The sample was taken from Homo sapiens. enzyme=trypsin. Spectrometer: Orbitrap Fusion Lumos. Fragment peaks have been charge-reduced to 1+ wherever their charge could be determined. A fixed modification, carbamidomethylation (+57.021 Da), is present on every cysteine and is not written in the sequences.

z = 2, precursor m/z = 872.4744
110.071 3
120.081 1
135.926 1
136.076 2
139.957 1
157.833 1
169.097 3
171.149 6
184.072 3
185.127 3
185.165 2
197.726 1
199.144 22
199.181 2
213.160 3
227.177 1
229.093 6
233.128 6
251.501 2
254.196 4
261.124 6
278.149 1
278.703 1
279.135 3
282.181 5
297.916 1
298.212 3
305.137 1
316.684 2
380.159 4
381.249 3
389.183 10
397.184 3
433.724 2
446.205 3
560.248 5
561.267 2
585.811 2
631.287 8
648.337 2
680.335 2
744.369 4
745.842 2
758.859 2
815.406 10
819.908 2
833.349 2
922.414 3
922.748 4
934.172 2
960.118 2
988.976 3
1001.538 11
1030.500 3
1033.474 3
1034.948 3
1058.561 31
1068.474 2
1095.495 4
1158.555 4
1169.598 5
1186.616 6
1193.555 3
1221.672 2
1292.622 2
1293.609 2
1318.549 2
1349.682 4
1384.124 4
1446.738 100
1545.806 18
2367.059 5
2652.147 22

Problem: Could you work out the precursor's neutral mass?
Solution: Using (m/z − 1.00728) × 2, the mass is 1742.934 Da.

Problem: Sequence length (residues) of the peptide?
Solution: Residue count: 16.

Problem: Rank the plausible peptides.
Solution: VVVPYQGPSSDYVVVK[Label:13C(6)15N(2)]
Posterior probability: 0.99

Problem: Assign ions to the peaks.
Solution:
imm Y: 136.076
a(2): 171.149
b(2): 199.144
internal PY-28: 233.128
y(2): 254.196
internal PY: 261.124
b(3): 298.212
internal PYQ: 389.183
internal PYQG: 446.205
y(9): 1001.538
y(10): 1058.561
y(11)-17: 1169.598
y(11): 1186.616
b(12): 1292.622
y(12): 1349.682
y(13): 1446.738
y(14): 1545.806

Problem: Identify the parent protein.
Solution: Sortilin-related receptor (SORL1, Q92673), residues 1911 to 1926.

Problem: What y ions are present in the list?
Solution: y2, y9, y10, y11, y12, y13 and y14.

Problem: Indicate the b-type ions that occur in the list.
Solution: b2, b3 and b12.

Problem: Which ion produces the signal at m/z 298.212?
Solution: The ion b(3) accounts for m/z 298.212: the first 3 residues (VVV), charge 1+.